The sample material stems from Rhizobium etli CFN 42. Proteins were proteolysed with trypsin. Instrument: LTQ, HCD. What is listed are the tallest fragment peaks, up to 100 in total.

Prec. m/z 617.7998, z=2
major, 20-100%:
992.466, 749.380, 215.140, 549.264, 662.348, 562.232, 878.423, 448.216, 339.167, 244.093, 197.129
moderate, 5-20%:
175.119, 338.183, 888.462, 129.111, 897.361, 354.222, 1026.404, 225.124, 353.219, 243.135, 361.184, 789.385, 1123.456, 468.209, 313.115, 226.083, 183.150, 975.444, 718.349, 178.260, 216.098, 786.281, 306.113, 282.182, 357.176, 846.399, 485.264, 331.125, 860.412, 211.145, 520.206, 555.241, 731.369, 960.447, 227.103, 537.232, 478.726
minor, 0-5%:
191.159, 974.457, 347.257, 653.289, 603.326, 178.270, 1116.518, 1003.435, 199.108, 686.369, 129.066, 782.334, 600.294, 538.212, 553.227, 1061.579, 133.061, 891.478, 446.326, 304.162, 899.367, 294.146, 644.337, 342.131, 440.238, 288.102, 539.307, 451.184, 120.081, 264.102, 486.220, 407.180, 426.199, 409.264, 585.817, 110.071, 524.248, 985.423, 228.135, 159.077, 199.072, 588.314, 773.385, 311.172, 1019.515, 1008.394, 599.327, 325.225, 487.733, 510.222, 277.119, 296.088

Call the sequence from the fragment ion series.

Precursor m/z 617.7998, charge 2+, neutral mass 1233.585 Da.

With water plus a proton (19.018) as the starting point, the y ladder from the C-terminus reads:
y1 175.119: +156.101 = R
y2 304.162: +129.043 = E
y3 361.184: +57.022 = G
y4 448.216: +87.032 = S
y5 549.264: +101.048 = T
y6 662.348: +113.084 = L/I
y7 749.380: +87.032 = S
y8 878.423: +129.043 = E
y9 992.466: +114.043 = N
Interval from the last y ion to the full peptide (MH+): 242.13 = perhaps E + L/I, or K + N (order unknown)

b series, N-terminal end first, starting from the mass of a proton (1.007):
b2 243.135: +242.128 = perhaps E + L/I, or K + N (order unknown)
b3 357.176: +114.041 = N
b4 486.220: +129.044 = E

Putting the steps together: [242.128 Da]NESLTSGER. This is not a full sequence. Mass does not tell L from I, so L stands for either.

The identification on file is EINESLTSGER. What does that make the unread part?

242.128: EI, 242.127 by calculation
Whole peptide: calculated 1233.584 Da, measured 1233.585.

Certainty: 99%
Fragment ions:
992.47,y9+
749.38,y7+
215.14,a2+
549.26,y5+
662.35,y6+
878.42,y8+
448.22,y4+
339.17,b3-H2O+
244.09,NE internal
175.12,y1+
225.12,b2-H2O+
243.14,b2+
361.18,y3+
468.21,b4-H2O+
313.12,NES-H2O internal
226.08,NE-H2O internal
975.44,y9-NH3+
216.10,NE-CO internal
357.18,b3+
331.13,NES internal
860.41,y8-H2O+
555.24,b5-H2O+
731.37,y7-H2O+
974.46,y9-H2O+
304.16,y2+
644.34,y6-H2O+
486.22,b4+
228.14,IN internal
487.73,y9-H2O++